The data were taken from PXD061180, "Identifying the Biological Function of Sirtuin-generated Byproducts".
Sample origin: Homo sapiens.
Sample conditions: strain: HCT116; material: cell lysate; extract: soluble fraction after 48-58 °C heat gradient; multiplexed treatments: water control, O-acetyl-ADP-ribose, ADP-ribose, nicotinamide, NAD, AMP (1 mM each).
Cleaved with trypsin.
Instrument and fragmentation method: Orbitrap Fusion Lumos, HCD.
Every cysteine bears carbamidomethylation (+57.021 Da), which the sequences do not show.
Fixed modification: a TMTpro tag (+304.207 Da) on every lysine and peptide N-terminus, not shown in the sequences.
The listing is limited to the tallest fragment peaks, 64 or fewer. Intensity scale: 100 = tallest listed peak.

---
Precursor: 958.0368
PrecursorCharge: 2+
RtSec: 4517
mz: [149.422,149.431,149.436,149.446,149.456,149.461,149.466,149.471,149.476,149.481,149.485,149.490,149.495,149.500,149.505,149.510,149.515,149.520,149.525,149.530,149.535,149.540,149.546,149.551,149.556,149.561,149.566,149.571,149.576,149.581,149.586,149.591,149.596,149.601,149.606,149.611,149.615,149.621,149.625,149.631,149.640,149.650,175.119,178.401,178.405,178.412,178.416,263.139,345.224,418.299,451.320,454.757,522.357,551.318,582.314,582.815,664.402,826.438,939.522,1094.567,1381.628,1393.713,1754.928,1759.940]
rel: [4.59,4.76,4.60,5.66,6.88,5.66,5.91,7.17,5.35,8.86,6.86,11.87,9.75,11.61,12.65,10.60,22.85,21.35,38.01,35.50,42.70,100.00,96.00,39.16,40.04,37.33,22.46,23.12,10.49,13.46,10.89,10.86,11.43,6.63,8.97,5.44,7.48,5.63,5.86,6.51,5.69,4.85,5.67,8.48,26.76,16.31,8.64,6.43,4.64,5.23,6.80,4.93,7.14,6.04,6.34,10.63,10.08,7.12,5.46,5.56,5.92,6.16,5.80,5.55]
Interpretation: IGCAMSGLIADAK
Match confidence: long shot
Neutral mass: 1914.059 Da
Marked peaks: b1 (418.299) | y1 (451.320) | y2 (522.357) | b8 (1094.567) | b11 (1393.713)